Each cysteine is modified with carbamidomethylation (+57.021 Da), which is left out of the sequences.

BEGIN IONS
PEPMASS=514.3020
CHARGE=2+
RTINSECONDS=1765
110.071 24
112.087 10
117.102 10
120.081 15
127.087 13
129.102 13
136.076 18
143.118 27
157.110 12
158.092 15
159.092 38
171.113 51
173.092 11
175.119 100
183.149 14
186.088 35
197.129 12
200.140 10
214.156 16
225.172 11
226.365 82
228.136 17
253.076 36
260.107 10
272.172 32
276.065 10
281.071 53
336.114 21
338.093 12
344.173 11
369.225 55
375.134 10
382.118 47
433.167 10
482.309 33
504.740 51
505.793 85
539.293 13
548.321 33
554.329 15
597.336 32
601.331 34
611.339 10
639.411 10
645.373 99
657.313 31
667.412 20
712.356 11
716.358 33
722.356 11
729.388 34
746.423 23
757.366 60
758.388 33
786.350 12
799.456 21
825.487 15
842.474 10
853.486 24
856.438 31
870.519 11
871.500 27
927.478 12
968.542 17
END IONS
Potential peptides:
* RIFHLWR [98%]
Modified residues: none
Calculated monoisotopic mass: 1026.5876 Da
Cleavages seen: 5 of 6
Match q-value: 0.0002
Protein: Unconventional myosin-Ib (MYO1B, O43795)
Measured neutral mass: 1026.589 Da
Annotation: 175.119 y1, 505.793 precursor-17^2, 159.092 imm W, 871.500 y6, 853.486 b6, 110.071 imm H, 667.412 b5, 158.092 y1-17, 120.081 imm F, 554.329 b4, 825.487 a6, 157.110 y1-18, 344.173 y2-17, 611.339 y4, 112.087 imm R-17, 639.411 a5

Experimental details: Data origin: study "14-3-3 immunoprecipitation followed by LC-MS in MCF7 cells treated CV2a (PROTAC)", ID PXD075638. Source species: Homo sapiens. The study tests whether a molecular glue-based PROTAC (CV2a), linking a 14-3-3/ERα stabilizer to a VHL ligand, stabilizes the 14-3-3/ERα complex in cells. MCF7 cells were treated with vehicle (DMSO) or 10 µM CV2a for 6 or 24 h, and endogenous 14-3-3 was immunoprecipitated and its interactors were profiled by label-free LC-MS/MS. Sample details: strain: MCF7; material: cells; extract: pan-14-3-3 immunoprecipitation. Digestion was done with trypsin. The fragmentation method was HCD, and the measurements were made on Orbitrap Exploris 480.